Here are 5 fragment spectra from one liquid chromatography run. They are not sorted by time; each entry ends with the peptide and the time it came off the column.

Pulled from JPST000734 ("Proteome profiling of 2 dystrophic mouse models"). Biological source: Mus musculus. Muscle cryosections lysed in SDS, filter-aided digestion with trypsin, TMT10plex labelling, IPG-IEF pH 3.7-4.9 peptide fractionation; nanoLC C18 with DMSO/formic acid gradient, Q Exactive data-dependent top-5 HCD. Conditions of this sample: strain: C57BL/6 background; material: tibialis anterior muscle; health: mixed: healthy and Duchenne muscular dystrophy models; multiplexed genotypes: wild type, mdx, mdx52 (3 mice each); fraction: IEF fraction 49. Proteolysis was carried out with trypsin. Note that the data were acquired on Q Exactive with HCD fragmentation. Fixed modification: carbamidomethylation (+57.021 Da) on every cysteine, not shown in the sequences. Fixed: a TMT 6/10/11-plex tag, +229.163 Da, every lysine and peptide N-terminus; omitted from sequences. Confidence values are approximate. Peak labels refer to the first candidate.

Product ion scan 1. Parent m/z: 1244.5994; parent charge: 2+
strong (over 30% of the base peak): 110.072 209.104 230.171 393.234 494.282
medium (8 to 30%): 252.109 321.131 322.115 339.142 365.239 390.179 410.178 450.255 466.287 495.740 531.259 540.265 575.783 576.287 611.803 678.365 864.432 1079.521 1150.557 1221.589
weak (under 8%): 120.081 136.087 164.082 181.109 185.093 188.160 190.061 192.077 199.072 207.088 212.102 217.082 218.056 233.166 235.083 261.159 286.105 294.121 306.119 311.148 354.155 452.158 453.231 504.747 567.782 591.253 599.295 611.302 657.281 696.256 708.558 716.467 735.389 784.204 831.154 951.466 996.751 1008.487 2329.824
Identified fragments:
* 390.179 = y3
* 591.253 = y5
* 393.234 = b1
* 494.282 = b2
* 678.365 = b4
* 735.389 = b5
* 864.432 = b6
* 951.466 = b7
* 1008.487 = b8
* 1079.521 = b9
* 1150.557 = b10
* 1221.589 = b11
* 365.239 = a1
* 466.287 = a2
* 181.109 = HA-28 internal
* 185.093 = PS internal
* 199.072 = Q[Deamidated]S-18 internal
* 209.104 = HA internal
* 217.082 = Q[Deamidated]S internal
* 233.166 = LF-28 internal
* 252.109 = NH internal
* 261.159 = LF internal
* 321.131 = SNH-18 internal
* 339.142 = SNH internal
* 410.178 = SNHA internal
* 110.072 = H immonium
* 120.081 = F immonium
* 230.171 = cleaved tag
Proposed peptide: YTPSGQ[Deamidated]SGAAASESLFISNHAY
Reliability: high
Recorded at 49.6 min

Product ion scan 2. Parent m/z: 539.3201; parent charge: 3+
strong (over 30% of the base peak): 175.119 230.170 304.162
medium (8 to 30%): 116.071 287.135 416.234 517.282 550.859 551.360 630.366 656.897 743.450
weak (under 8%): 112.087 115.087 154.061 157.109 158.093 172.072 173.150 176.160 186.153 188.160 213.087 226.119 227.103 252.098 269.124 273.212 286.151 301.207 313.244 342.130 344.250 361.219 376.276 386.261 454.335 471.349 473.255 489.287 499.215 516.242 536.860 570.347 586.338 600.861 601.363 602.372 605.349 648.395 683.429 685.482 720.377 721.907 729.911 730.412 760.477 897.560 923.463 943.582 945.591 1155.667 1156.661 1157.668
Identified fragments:
* 175.119 = y1
* 304.162 = y2
* 516.242 = y4
* 600.861 = y8^2
* 301.207 = b1
* 416.234 = b2
* 517.282 = b3
* 630.366 = b4
* 743.450 = b5
* 550.859 = b6^2
* 656.897 = b8^2
* 157.109 = y1-18
* 158.093 = y1-17
* 286.151 = y2-18
* 287.135 = y2-17
* 499.215 = y4-17
* 273.212 = a1
* 489.287 = a3
* 602.372 = a4
* 213.087 = PD internal
* 342.130 = PDQ[Deamidated] internal
* 471.349 = LK internal
* 570.347 = KPD internal
* 683.429 = LKPD internal
* 685.482 = TLLK internal
* 112.087 = R-17 immonium
* 230.170 = cleaved tag
* 551.360 = b6^2 M+1
* 601.363 = y8^2 M+1
Proposed peptide: ADTLLKPDQ[Deamidated]R
Reliability: high
Recorded at 33.5 min

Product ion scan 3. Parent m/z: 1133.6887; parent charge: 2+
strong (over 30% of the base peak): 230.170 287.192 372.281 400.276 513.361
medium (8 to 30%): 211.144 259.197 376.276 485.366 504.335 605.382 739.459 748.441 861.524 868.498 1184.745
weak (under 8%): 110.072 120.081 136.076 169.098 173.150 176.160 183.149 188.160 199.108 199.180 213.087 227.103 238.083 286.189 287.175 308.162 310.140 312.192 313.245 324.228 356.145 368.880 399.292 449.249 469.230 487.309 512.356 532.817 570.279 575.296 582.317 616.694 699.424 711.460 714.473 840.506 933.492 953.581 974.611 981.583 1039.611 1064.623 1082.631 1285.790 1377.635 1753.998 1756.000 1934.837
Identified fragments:
* 376.276 = y1
* 504.335 = y2
* 605.382 = y3
* 748.441 = y4
* 861.524 = y5
* 974.611 = y6
* 1184.745 = y8
* 1285.790 = y9
* 287.192 = b1
* 400.276 = b2
* 513.361 = b3
* 739.459 = b5
* 868.498 = b6
* 981.583 = b7
* 1082.631 = b8
* 487.309 = y2-17
* 1064.623 = b8-18
* 259.197 = a1
* 372.281 = a2
* 485.366 = a3
* 711.460 = a5
* 840.506 = a6
* 953.581 = a7
* 183.149 = LP-28 internal
* 199.108 = TP internal
* 211.144 = LP internal
* 227.103 = PE internal
* 312.192 = LTP internal
* 324.228 = LLP internal
* 356.145 = PEE internal
* 469.230 = LPEE internal
* 570.279 = PEELT internal
* 230.170 = cleaved tag
Proposed peptide: GLLPEELTPLILE[Methyl]TQK
Reliability: fairly high
Recorded at 60.6 min

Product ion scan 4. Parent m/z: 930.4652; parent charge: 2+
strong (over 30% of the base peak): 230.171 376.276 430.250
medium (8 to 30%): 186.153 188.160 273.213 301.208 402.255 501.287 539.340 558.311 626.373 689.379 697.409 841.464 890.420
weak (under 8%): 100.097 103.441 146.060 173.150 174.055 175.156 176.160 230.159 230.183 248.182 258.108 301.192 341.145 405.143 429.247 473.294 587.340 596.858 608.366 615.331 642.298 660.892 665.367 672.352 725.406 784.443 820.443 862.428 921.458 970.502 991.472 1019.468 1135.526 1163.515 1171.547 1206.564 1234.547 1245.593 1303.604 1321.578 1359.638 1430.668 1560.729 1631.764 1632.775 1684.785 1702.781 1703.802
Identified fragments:
* 376.276 = y1
* 539.340 = y2
* 626.373 = y3
* 697.409 = y4
* 784.443 = y5
* 841.464 = y6
* 970.502 = y7
* 1245.593 = y9
* 1359.638 = y11
* 1430.668 = y12
* 301.208 = b1
* 430.250 = b2
* 501.287 = b3
* 558.311 = b4
* 615.331 = b5
* 672.352 = b6
* 890.420 = b7
* 1019.468 = b8
* 1163.515 = b10
* 1234.547 = b11
* 1321.578 = b12
* 608.366 = y3-18
* 1171.547 = y8-17
* 273.213 = a1
* 402.255 = a2
* 473.294 = a3
* 862.428 = a7
* 991.472 = a8
* 1135.526 = a10
* 1206.564 = a11
* 921.458 = p-18^2
* 258.108 = EAG internal
* 405.143 = GW[Dioxidation]E internal
* 230.171 = cleaved tag
Proposed peptide: AEAGGGW[Dioxidation]EGSASYK
Reliability: fairly high
Recorded at 32.3 min

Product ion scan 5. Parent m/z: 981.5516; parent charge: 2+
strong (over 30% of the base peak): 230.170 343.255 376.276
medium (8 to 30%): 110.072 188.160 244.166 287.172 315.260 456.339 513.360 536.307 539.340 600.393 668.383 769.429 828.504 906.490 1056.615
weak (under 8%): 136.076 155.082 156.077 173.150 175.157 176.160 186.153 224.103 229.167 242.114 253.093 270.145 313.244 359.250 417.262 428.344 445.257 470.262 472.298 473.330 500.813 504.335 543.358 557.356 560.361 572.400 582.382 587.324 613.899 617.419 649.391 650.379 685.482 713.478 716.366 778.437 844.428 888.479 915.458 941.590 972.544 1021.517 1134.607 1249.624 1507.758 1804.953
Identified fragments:
* 376.276 = y1
* 539.340 = y2
* 668.383 = y3
* 769.429 = y4
* 906.490 = y5
* 1021.517 = y6
* 1134.607 = y7
* 1249.624 = y8
* 343.255 = b1
* 456.339 = b2
* 513.360 = b3
* 600.393 = b4
* 713.478 = b5
* 828.504 = b6
* 941.590 = b7
* 1056.615 = b8
* 359.250 = y1-17
* 888.479 = y5-18
* 716.366 = y10-18^2
* 582.382 = b4-18
* 315.260 = a1
* 428.344 = a2
* 572.400 = a4
* 685.482 = a5
* 972.544 = p-18^2
* 253.093 = DH internal
* 110.072 = H immonium
* 136.076 = Y immonium
* 230.170 = cleaved tag
Proposed peptide: LLGSIDIDHTQ[Deamidated]YK
Reliability: high
Recorded at 48.8 min